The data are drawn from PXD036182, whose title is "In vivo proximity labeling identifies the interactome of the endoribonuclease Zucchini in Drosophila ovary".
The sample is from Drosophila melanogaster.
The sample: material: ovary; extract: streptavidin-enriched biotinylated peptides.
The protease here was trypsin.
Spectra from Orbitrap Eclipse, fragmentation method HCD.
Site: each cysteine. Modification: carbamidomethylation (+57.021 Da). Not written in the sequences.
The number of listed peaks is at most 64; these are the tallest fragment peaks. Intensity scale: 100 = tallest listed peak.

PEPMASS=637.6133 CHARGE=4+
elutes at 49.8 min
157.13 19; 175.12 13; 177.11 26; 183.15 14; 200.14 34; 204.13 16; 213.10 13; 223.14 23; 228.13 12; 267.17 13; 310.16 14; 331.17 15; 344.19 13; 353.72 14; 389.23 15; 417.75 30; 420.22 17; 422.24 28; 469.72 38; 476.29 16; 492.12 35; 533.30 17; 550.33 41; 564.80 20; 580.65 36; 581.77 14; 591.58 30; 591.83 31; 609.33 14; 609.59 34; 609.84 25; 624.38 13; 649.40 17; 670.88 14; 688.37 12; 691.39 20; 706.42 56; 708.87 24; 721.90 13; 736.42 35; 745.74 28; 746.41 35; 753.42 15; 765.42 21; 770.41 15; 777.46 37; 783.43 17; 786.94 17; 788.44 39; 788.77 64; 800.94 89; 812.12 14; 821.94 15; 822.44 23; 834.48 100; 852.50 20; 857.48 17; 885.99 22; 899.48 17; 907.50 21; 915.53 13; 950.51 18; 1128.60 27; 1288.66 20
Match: LAKYNQILRIEEEIGAGVKFAGK (prob. 0.99)
Mods: none
Theoretical neutral mass: 2546.4221 Da
Error: +0.8 ppm
Bonds covered: 14 of 22
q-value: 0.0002
From protein: Enolase (Eno, P15007)
Measured neutral mass: 2546.424 Da
Residues whose order the peaks leave open: N5-Q6, I7-E12, F20-A21, G22-K23
Marked peaks:
157.13 19 "a2"; 175.12 13 "none"; 177.11 26 "none"; 183.15 14 "none"; 200.14 34 "internal-AK"; 204.13 16 "y2"; 213.10 13 "none"; 223.14 23 "none"; 228.13 12 "internal-AGV"; 267.17 13 "none"; 310.16 14 "none"; 331.17 15 "none"; 344.19 13 "none"; 353.72 14 "y7++"; 389.23 15 "y8++"; 417.75 30 "y9++"; 420.22 17 "none"; 422.24 28 "y4"; 469.72 38 "none"; 476.29 16 "b4"; 492.12 35 "none"; 533.30 17 "y5-NH3"; 550.33 41 "y5"; 564.80 20 "none"; 580.65 36 "none"; 581.77 14 "none"; 591.58 30 "y21++++"; 591.83 31 "y21++++ isotope"; 609.33 14 "none"; 609.59 34 "none"; 609.84 25 "none"; 624.38 13 "none"; 649.40 17 "y6"; 670.88 14 "none"; 688.37 12 "none"; 691.39 20 "y19+++"; 706.42 56 "y7"; 708.87 24 "none"; 721.90 13 "none"; 736.42 35 "b12++"; 745.74 28 "y20+++"; 746.41 35 "none"; 753.42 15 "none"; 765.42 21 "none"; 770.41 15 "none"; 777.46 37 "y8"; 783.43 17 "none"; 786.94 17 "none"; 788.44 39 "y21+++"; 788.77 64 "y21+++ isotope"; 800.94 89 "b13++"; 812.12 14 "y22+++"; 821.94 15 "none"; 822.44 23 "none"; 834.48 100 "y9"; 852.50 20 "none"; 857.48 17 "b14++"; 885.99 22 "b15++"; 899.48 17 "none"; 907.50 21 "none"; 915.53 13 "y17++"; 950.51 18 "none"; 1128.60 27 "none"; 1288.66 20 "none"